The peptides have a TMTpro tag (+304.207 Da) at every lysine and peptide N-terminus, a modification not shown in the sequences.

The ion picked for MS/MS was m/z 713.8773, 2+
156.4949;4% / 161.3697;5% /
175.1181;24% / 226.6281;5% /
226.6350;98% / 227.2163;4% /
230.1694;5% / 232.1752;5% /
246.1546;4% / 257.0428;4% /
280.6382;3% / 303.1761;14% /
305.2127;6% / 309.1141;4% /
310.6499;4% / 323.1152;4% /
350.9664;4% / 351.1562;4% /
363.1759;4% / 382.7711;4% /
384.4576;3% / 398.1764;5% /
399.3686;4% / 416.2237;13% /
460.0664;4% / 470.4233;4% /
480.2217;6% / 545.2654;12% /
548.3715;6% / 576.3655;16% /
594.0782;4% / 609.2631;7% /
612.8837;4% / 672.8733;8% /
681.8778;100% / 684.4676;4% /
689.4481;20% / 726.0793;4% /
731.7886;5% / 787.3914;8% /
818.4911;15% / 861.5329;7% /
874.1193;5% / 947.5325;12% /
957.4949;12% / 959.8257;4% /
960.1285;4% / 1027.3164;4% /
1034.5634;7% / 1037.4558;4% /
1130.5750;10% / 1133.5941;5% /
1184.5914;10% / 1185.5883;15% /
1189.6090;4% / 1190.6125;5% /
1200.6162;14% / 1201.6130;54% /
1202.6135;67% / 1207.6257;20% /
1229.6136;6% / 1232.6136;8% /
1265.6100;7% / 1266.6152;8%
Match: TGILEESM[Oxidation]AR
Estimated probability: 99%
Elemental formula: C53[13C]7H104N14[15N]2O21S
Calculated monoisotopic mass: 1425.7458 Da
Bonds covered: 7 of 9
Protein: Synaptopodin (Synpo, Q8CC35)
Location: 595-604
Species: Mus musculus
Labelled peaks:
156.4949;4% none / 161.3697;5% none /
175.1181;24% y1 / 226.6281;5% none /
226.6350;98% none / 227.2163;4% none /
230.1694;5% none / 232.1752;5% none /
246.1546;4% y2 / 257.0428;4% none /
280.6382;3% none / 303.1761;14% none /
305.2127;6% intact tag / 309.1141;4% none /
310.6499;4% none / 323.1152;4% none /
350.9664;4% none / 351.1562;4% none /
363.1759;4% none / 382.7711;4% none /
384.4576;3% none / 398.1764;5% none /
399.3686;4% none / 416.2237;13% y4-CH4SO /
460.0664;4% none / 470.4233;4% none /
480.2217;6% y4 / 545.2654;12% y5-CH4SO /
548.3715;6% a3 / 576.3655;16% b3 /
594.0782;4% none / 609.2631;7% y5 /
612.8837;4% none / 672.8733;8% none /
681.8778;100% prec-CH4SO++ / 684.4676;4% none /
689.4481;20% b4 / 726.0793;4% none /
731.7886;5% none / 787.3914;8% y7-CH4SO /
818.4911;15% b5 / 861.5329;7% none /
874.1193;5% none / 947.5325;12% b6 /
957.4949;12% y9-CH4SO / 959.8257;4% none /
960.1285;4% none / 1027.3164;4% none /
1034.5634;7% b7 / 1037.4558;4% none /
1130.5750;10% none / 1133.5941;5% none /
1184.5914;10% none / 1185.5883;15% none /
1189.6090;4% none / 1190.6125;5% none /
1200.6162;14% none / 1201.6130;54% none /
1202.6135;67% none / 1207.6257;20% none /
1229.6136;6% none / 1232.6136;8% none /
1265.6100;7% none / 1266.6152;8% none

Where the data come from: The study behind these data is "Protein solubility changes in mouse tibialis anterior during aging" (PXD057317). Organism of origin: Mus musculus. Tissue fractions run on short SDS gels, in-gel trypsin digestion, 18-plex TMT labelling, pooled, basic pH reverse-phase HPLC fractionation, nano C18 LC-MS/MS (90 min) on Orbitrap Exploris 480, data-dependent HCD. The enzyme used for digestion was trypsin. Measured on Orbitrap Exploris 480 (HCD).